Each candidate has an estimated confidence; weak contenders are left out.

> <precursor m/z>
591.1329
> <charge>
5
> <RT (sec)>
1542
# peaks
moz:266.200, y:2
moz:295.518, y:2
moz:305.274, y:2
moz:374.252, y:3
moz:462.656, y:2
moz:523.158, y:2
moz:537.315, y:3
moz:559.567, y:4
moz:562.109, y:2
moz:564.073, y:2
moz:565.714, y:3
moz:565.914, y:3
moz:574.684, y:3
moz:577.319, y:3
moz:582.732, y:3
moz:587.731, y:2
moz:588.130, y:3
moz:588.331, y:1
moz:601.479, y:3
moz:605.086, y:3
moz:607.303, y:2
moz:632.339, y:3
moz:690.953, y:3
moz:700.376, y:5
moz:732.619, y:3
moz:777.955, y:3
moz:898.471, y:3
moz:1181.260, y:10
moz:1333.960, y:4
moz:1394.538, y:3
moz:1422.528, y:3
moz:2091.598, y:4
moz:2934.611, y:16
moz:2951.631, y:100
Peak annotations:
| m/z | ion |
|---|---|
| 374.25 | y3 +ARK |
| 537.32 | y4 +Y |
| 700.38 | y5 +Y |
| 574.68 | b12+++ |
| 607.30 | y10-NH3++ |
| 577.32 | b4-H2O |
| 587.73 | prec-NH3^5 |
| 2951.63 | prec |
Top hit: FKRYQVKFRRRREGKTDYYARK
Reliability: 0.60
Other candidates: anything else (0.40)
Neutral mass: 2950.628 Da

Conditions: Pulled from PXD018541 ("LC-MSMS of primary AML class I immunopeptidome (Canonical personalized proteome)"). The material is from Homo sapiens. The sample: material: leukemic blasts; clinical group: acute myeloid leukemia; extract: MHC class I peptides. The spectra come from peptides that were not subjected to protease digestion. Instrument used: Q Exactive HF.